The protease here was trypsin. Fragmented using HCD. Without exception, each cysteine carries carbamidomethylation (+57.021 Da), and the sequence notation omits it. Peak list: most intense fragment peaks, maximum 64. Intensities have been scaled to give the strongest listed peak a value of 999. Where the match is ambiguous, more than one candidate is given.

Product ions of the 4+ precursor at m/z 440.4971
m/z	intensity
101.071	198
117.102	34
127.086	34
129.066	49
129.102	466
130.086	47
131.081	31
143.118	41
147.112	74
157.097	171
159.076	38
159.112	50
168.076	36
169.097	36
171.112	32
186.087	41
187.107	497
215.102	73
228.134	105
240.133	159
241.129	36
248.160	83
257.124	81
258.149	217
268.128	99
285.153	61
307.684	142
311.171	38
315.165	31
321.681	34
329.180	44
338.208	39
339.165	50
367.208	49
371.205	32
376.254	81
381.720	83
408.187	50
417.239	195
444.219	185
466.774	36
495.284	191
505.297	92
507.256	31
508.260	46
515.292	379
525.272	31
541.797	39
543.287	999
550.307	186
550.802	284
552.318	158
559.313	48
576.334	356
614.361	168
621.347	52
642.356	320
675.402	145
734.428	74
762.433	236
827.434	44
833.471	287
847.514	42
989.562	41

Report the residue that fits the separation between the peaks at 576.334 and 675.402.
The spacing comes out at 99.068. That corresponds to valine (V), residue mass 99.068.

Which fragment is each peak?
* 101.071 = Imm-Q
* 129.102 = y1-H2O+
* 130.086 = y1-NH3+
* 131.081 = internal AS-CO
* 143.118 = internal VA-CO
* 147.112 = y1+
* 157.097 = internal GV
* 159.076 = internal AS
* 159.112 = internal SV-CO
* 169.097 = internal SV-H2O
* 171.112 = internal VA
* 186.087 = internal QG
* 187.107 = internal SV
* 228.134 = internal VQ
* 241.129 = b2-NH3+
* 248.160 = y2+
* 285.153 = internal VQG
* 311.171 = internal AEK-H2O
* 315.165 = internal GVAS
* 321.681 = b6++
* 329.180 = internal AEK
* 338.208 = y6++
* 376.254 = y3+
* 381.720 = y7++
* 417.239 = y8++
* 444.219 = b4+
* 466.774 = y9++
* 495.284 = y10++
* 505.297 = y4+
* 515.292 = a5+
* 525.272 = b5-H2O+
* 543.287 = b5+
* 550.307 = y11-H2O++
* 550.802 = y11-NH3++
* 559.313 = y11++
* 576.334 = y5+
* 614.361 = a6+
* 642.356 = b6+
* 675.402 = y6+
* 762.433 = y7+
* 827.434 = b8+
* 833.471 = y8+
* 989.562 = y10+

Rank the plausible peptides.
TREGVVQGVASVAEKTK 99%
Likely also present: DVGAQILLHSHK, charge 3, m/z 439.91; its peaks: b2+ 215.102, y3+ 371.205, y4+ 508.260, y5+ 621.347, y6+ 734.428, y7+ 847.514